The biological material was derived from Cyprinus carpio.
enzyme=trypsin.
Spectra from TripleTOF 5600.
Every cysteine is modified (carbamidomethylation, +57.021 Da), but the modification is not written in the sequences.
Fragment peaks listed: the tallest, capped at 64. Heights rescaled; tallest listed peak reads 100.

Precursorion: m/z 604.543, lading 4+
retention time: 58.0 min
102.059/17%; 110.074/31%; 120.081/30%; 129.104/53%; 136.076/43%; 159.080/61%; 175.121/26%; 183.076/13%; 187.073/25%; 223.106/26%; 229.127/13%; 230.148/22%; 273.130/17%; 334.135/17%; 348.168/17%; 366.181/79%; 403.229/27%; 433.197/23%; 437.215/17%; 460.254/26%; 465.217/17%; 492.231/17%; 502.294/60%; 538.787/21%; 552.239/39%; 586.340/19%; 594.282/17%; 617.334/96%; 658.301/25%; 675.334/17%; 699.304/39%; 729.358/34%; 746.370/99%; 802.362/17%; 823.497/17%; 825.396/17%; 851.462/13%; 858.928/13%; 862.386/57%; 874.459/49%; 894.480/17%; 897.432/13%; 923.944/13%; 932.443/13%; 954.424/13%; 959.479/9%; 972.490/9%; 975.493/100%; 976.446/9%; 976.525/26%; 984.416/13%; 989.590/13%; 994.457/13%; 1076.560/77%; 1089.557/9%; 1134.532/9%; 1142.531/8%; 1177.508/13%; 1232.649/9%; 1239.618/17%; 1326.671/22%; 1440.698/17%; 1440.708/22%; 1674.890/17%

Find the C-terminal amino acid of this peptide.
Arginine, R.

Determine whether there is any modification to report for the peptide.
No.

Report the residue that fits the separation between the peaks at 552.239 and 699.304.
That is a gap of 147.065, so it matches phenylalanine (F) (residue mass 147.068).

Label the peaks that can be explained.
| m/z | ion |
|---|---|
| 175.121 | y1 |
| 403.229 | y3 |
| 502.294 | y4 |
| 617.334 | y5 |
| 746.370 | y6 |
| 874.459 | y7 |
| 975.493 | y8 |
| 1076.560 | y9 |
| 538.787 | y9++ |
| 1239.618 | y10 |
| 1326.671 | y11 |
| 1440.698 | y12 |
| 858.928 | y14++ |
| 932.443 | y15++ |
| 187.073 | b2 |
| 552.239 | b5 |
| 699.304 | b6 |
| 862.386 | b7 |
| 923.944 | y15-NH3++ |
| 230.148 | internal TK |
| 437.215 | internal AEVH |
| 110.074 | Imm-H |
| 120.081 | Imm-F |
| 136.076 | Imm-Y |

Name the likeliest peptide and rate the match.
DAEVHFYLNSYTTKEDVLDR, 99%

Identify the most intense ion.
What appears at m/z 975.493 is y8, namely the last 8 residues (TKEDVLDR), charge 1+.

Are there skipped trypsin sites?
1, namely after K14.